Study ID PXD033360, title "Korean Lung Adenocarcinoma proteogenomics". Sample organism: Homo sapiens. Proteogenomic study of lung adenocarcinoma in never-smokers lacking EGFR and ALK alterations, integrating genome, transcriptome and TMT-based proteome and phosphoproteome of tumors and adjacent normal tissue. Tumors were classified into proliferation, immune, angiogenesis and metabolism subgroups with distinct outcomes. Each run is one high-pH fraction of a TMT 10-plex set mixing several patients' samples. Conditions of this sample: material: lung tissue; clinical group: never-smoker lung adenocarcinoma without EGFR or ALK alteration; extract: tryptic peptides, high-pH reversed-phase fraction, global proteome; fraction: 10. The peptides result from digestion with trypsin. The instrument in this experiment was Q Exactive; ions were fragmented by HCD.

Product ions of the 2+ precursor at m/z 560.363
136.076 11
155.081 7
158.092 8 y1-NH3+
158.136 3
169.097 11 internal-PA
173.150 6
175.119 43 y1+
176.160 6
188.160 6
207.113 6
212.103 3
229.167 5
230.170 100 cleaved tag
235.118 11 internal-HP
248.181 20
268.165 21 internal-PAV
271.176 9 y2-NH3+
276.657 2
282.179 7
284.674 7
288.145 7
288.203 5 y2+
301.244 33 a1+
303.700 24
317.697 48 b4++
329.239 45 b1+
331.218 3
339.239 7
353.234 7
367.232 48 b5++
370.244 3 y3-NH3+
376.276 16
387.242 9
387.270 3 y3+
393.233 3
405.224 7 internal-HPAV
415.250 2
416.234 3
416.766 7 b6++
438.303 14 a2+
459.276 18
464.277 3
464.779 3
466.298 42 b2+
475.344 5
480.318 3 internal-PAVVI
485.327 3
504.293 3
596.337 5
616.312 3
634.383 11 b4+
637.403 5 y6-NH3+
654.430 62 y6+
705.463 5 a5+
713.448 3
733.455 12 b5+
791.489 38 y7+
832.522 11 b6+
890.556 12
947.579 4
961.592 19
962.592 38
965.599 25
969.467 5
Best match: [TMT6plex]-VHPAVVIR
Confidence in the match: 99%
Chemical formula: C49[13C]4H91N14[15N]O11 | Intensity explained: 65% | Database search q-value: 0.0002 | From protein: Large ribosomal subunit protein uL14 (RPL23, P62829) | Protein positions: 76-83 | Measured neutral mass: 1118.711 Da